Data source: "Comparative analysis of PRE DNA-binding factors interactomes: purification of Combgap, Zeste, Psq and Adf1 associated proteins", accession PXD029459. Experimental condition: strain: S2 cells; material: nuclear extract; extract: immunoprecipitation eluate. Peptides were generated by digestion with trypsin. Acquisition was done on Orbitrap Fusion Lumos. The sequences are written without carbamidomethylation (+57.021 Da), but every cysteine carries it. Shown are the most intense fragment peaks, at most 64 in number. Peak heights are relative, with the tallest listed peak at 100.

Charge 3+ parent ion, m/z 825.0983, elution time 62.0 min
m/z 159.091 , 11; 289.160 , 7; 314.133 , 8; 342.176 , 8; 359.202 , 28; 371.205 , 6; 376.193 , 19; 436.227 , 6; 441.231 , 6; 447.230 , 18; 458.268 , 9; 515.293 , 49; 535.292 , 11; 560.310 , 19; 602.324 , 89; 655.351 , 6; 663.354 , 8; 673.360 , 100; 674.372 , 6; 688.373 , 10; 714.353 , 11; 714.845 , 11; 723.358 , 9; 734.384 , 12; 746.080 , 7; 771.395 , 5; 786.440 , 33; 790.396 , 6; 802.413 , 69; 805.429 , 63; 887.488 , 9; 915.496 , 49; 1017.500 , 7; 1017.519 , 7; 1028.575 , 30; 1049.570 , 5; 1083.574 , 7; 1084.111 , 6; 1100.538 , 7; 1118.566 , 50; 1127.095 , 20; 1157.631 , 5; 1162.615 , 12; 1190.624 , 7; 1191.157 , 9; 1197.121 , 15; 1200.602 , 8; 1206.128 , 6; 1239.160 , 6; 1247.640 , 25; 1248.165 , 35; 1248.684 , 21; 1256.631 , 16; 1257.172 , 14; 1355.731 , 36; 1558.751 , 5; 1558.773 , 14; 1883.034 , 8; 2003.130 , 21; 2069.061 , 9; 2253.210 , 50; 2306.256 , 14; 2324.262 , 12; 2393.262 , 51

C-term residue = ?
Arginine, R.

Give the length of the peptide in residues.
25 amino acid residues.

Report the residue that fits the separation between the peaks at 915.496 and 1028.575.
The step is 113.079; leucine or isoleucine (L/I) has residue mass 113.084 and matches it.

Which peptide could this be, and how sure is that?
NAIHVGAAAPDTPTELINQLASGGR - 0.99

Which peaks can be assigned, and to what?
y3 (289.160), y4 (376.193), y5 (447.230), y6 (560.310), y7 (688.373), y8 (802.413), y9 (915.496), y10 (1028.575), y11 (1157.631), y13 (1355.731), b4 (436.227), b5 (535.292), b7 (663.354), b8 (734.384), b9 (805.429), b11 (1017.519), b12 (1118.566), b15(2+) (723.358), b16 (1558.773), b21(2+) (1049.570), b12-H2O (1100.538), b15-H2O(2+) (714.353), b15-NH3(2+) (714.845), b16-NH3(2+) (771.395), int PDT (314.133), int PTEL (441.231)

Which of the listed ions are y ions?
y3, y4, y5, y6, y7, y8, y9, y10, y11 and y13.

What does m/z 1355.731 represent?
That's y13 at m/z 1355.731, in other words the last 13 residues (PTELINQLASGGR), charge 1+.